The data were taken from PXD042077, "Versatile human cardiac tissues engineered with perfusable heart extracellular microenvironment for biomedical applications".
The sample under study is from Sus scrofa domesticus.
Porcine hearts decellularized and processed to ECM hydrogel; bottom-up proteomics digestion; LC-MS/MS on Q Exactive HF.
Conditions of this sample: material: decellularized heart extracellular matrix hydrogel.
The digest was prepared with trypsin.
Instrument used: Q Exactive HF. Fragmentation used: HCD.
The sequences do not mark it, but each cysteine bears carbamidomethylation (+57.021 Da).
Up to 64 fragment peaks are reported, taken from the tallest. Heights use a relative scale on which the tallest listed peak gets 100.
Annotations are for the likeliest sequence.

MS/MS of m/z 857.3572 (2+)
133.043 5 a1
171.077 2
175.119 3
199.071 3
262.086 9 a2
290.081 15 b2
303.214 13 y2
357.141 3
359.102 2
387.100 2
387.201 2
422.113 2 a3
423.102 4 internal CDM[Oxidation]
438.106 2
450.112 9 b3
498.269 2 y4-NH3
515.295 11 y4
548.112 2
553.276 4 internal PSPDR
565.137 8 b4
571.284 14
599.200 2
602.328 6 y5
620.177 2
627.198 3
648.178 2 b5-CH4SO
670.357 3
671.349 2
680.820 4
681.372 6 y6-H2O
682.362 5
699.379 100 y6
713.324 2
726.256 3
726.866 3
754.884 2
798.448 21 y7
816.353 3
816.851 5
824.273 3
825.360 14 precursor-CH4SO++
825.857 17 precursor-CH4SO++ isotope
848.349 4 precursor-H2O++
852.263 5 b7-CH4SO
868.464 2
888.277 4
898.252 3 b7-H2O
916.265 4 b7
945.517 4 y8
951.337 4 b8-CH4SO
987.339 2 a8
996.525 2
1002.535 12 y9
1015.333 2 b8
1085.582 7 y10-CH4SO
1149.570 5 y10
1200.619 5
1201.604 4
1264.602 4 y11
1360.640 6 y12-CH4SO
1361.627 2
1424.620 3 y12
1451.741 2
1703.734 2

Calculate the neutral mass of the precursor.
1712.700 Da. Working: subtract the proton mass 1.00728 from the m/z, then multiply by 2.

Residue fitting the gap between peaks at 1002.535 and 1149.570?
A gap of 147.035 fits methionine (M) with oxidation, residue mass 147.035.

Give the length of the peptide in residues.
Number of residues: 14.

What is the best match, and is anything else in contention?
{"CECDM[Oxidation]GFVPSPDRK": "confident, 99%"}

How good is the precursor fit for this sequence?
The deviation from the calculated m/z of 857.3551 is +2.4 ppm.

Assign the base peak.
At m/z 699.379: y6, corresponding to the last 6 residues (PSPDRK), charge 1+.

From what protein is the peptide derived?
Fibrillin-1 (A0A8D1RXG4), residues 1441 to 1454 (other genes whose proteins hold it: 8).